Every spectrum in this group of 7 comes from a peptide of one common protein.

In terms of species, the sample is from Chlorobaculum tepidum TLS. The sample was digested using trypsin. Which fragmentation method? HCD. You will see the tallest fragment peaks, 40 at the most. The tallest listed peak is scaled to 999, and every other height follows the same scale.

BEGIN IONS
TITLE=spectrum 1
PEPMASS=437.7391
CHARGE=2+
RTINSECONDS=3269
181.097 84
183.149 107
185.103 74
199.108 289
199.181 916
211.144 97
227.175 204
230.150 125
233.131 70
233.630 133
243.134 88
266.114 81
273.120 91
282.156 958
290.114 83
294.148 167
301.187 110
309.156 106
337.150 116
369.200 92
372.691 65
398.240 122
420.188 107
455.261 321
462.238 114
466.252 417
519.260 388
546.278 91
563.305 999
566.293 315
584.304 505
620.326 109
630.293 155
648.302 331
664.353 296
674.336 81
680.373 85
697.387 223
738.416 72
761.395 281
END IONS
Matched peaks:
y2 294.148
y4 462.238
y5 519.260
y6 648.302
b2 227.175
y2-CH4SO 230.150
y3-CH4SO 301.187
y4-CH4SO 398.240
y5-CH4SO 455.261
y6-CH4SO 584.304
y6-H2O 630.293
y7-CH4SO 697.387
a2 199.181
Proposed peptides:
#1 ILEGPAM[Oxidation]K, 0.99

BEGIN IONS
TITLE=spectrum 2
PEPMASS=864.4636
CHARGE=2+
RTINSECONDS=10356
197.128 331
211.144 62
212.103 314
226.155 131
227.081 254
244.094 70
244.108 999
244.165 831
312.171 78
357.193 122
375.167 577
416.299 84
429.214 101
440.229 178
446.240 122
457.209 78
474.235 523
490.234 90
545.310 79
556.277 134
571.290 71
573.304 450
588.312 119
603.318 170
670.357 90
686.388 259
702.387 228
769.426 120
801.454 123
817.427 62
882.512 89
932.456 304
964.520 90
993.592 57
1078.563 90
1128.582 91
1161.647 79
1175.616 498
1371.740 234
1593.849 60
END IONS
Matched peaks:
y2 244.165
y4 490.234
y5 603.318
y6 702.387
y7 801.454
y8 964.520
y9 1078.563
y10 1175.616
y10^2 588.312
y12 1371.740
b2 244.108
b3 357.193
y2-H2O 226.155
internal PV 197.128
internal IP 211.144
internal PN 212.103
internal PNY 375.167
internal IMDP 457.209
internal VPNY 474.235
internal PVPNY 571.290
internal PNYVV 573.304
internal PVPNYV 670.357
internal PNYVVI 686.388
Proposed peptides:
#1 WGIPVPNYVVIMDPK, 0.99

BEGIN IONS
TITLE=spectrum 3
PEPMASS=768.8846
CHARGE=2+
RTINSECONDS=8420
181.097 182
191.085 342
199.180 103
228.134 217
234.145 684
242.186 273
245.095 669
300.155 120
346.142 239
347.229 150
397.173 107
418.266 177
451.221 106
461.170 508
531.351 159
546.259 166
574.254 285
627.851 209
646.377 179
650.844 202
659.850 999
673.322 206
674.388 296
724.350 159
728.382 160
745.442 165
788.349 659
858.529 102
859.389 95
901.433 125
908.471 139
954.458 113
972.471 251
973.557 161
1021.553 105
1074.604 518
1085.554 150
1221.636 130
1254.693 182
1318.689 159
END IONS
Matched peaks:
y2 234.145
y3 347.229
y4 418.266
y5 531.351
y6 646.377
y7 745.442
y8 858.529
y9 973.557
y10 1074.604
y11 1221.636
y12 1318.689
y12^2 659.850
y12-CH4SO 1254.693
y12-CH4SO^2 627.851
y12-H2O^2 650.844
a2 191.085
internal LK 242.186
internal PM[Oxidation] 245.095
internal DLA 300.155
internal PM[Oxidation]T 346.142
internal PM[Oxidation]TD 461.170
internal PM[Oxidation]TDI 574.254
internal PM[Oxidation]TDIV 673.322
Proposed peptides:
#1 SMPM[Oxidation]TDIVDLALKS, 0.99

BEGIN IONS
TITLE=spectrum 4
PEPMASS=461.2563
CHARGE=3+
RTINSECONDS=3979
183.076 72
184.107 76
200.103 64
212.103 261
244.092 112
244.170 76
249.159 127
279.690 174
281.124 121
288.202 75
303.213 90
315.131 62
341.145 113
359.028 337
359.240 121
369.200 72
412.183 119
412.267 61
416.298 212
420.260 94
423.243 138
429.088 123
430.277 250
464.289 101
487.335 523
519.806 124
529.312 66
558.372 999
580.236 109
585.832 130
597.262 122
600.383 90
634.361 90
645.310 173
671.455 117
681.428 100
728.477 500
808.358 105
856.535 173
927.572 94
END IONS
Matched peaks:
y2 303.213
y3 416.298
y4 487.335
y4^2 244.170
y5 558.372
y5^2 279.690
y6 671.455
y7 728.477
y8 856.535
y9 927.572
y9^2 464.289
y11^2 585.832
y12^2 634.361
y12^3 423.243
b3 212.103
y8-NH3^2 420.260
y10-H2O^2 519.806
a3 184.107
internal AQ 200.103
internal NE 244.092
internal NEA 315.131
internal PNE 341.145
internal PNEA 412.183
internal AAIR 412.267
internal PNEAQG 597.262
Proposed peptides:
#1 GGPNEAQGLAAIRK, 0.99

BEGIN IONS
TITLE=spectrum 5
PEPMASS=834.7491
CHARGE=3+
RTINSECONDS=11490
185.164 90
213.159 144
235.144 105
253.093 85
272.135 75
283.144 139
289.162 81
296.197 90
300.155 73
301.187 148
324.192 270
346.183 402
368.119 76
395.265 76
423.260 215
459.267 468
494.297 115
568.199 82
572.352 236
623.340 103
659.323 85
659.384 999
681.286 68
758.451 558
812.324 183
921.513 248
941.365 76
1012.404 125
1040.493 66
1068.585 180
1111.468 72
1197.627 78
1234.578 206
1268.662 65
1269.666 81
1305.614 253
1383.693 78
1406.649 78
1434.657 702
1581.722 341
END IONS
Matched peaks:
y2 289.162
y3 346.183
y4 459.267
y5 572.352
y6 659.384
y7 758.451
y8 921.513
y9 1068.585
y10 1197.627
y11 1268.662
y12 1383.693
y18^2 1040.493
b3 324.192
b4 423.260
b5 494.297
b6 623.340
b11 1234.578
b12 1305.614
b13 1434.657
b14 1581.722
y2-NH3 272.135
a3 296.197
a4 395.265
internal VI-CO 185.164
internal VI 213.159
internal DH 253.093
internal VAE 300.155
internal DHD 368.119
y11 isotope 1269.666
Proposed peptides:
#1 [Gln->pyro-Glu]-QVIVAEMLDHDAEFYVSIIGNR, 0.99

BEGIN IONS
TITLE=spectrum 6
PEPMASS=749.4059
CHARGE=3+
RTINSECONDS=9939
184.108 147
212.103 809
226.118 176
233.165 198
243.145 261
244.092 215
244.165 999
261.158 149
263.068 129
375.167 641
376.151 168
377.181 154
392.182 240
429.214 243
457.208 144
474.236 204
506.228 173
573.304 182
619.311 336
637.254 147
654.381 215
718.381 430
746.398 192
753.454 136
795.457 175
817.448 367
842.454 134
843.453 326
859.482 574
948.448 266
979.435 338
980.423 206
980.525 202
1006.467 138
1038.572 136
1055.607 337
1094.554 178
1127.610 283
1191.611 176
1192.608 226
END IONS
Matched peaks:
y2 244.165
y4 506.228
y5 619.311
y6 718.381
y7 817.448
y9 1094.554
y10 1191.611
b2 261.158
b6 746.398
b7 859.482
b9 1055.607
y6-CH4SO 654.381
y7-CH4SO 753.454
y10-CH4SO 1127.610
b7-NH3 842.454
b9-NH3 1038.572
a2 233.165
internal PN-CO 184.108
internal PN 212.103
internal NK 243.145
internal M[Oxidation]D 263.068
internal PNY 375.167
internal IM[Oxidation]D 376.151
internal NYV 377.181
internal VPNY 474.236
internal PNYVV 573.304
y10 isotope 1192.608
Proposed peptides:
#1 LFNKWGIPVPNYVVIM[Oxidation]DPK, 0.99

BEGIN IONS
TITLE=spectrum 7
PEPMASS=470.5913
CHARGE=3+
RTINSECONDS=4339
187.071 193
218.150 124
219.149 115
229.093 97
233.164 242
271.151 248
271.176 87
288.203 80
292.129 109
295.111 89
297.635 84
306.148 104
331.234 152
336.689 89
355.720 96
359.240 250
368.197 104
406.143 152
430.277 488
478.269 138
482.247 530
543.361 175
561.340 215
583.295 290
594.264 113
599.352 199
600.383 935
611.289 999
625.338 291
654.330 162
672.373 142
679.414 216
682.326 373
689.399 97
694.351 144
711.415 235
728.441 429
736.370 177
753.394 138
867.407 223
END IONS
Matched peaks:
y2 288.203
y3 359.240
y4 430.277
y5 543.361
y6 600.383
y7 728.441
b3 271.151
b5 482.247
b6 611.289
b6^2 306.148
b7 682.326
b9 867.407
y2-NH3 271.176
y7-NH3 711.415
b6-NH3 594.264
b6-NH3^2 297.635
a6 583.295
a7 654.330
Proposed peptides:
#1 RGGPNEAQGLAAIR, 0.99
Looks chimeric with: DAQFM[Oxidation]LAK (2+, m/z 470.23): b2 187.071, y2 218.150, y3 331.234, y4 478.269, y5 625.338, y6 753.394

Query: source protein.
Citrate lyase, subunit1 (CT1089, Q8KDG1).

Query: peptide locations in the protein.
ILEGPAMK (4-11), LFNKWGIPVPNYVVIMDPK (12-30), WGIPVPNYVVIMDPK (16-30), QVIVAEMLDHDAEFYVSIIGNR (92-113), RGGPNEAQGLAAIR (357-370), GGPNEAQGLAAIRK (358-371), SMPMTDIVDLALKS (385-398).

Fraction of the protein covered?
20% coverage, from 78 of 398 residues.